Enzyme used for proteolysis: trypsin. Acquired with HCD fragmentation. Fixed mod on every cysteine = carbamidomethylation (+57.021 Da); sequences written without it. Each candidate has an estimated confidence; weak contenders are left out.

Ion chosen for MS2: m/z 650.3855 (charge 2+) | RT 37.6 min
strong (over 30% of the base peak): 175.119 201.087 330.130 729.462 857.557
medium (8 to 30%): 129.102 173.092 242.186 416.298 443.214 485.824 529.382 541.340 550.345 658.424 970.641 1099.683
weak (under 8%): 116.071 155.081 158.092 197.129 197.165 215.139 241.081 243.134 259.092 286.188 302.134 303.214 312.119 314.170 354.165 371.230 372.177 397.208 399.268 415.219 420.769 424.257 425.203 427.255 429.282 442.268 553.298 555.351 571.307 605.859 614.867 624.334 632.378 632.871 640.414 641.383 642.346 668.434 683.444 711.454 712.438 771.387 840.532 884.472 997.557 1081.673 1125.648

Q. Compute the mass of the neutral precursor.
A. 1298.756 Da, the result of (m/z minus 1.00728) times 2.

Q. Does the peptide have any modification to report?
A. None to report.

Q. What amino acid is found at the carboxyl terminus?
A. That is arginine (R).

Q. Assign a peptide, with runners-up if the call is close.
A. AEELKAELLKR
Conf.: very high
Runners-up: n/a

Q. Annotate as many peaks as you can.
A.
- 729.46: y6
- 201.09: b2
- 857.56: y7
- 330.13: b3
- 175.12: y1
- 658.42: y5
- 529.38: y4
- 173.09: a2
- 970.64: y8
- 541.34: y9-H2O++
- 485.82: y8++
- 1099.68: y9
- 550.35: y9++
- 443.21: b4
- 242.19: internal LK
- 416.30: y3
- 429.28: y7++
- 303.21: y2
- 642.35: b6
- 712.44: y6-NH3
- 624.33: b6-H2O
- 215.14: internal EL-CO
- 415.22: a4
- 243.13: internal EL
- 641.38: precursor-H2O++
- 442.27: internal ELKA
- 614.87: y10++
- 771.39: b7
- 997.56: b9
- 314.17: internal AEL
- 259.09: internal EE
- 840.53: y7-NH3
- 605.86: y10-H2O++
- 884.47: b8
- 640.41: y5-H2O
- 571.31: b5
- 312.12: b3-H2O
- 286.19: y2-NH3
- 354.17: internal EEL-H2O
- 427.26: internal AELL
- 420.77: y7-NH3++
- 553.30: b5-H2O
- 302.13: a3
- 372.18: internal EEL
- 1125.65: b10
- 1081.67: y9-H2O
- 241.08: internal EE-H2O
- 158.09: y1-NH3
- 425.20: b4-H2O
- 399.27: y3-NH3
- 711.45: y6-H2O
- 371.23: internal ELK

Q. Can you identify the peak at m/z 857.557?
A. m/z 857.557 is y7: the last 7 residues (KAELLKR), charge 1+.

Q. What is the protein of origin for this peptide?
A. STAM-binding protein (STAMBP, O95630), residues 103 to 113.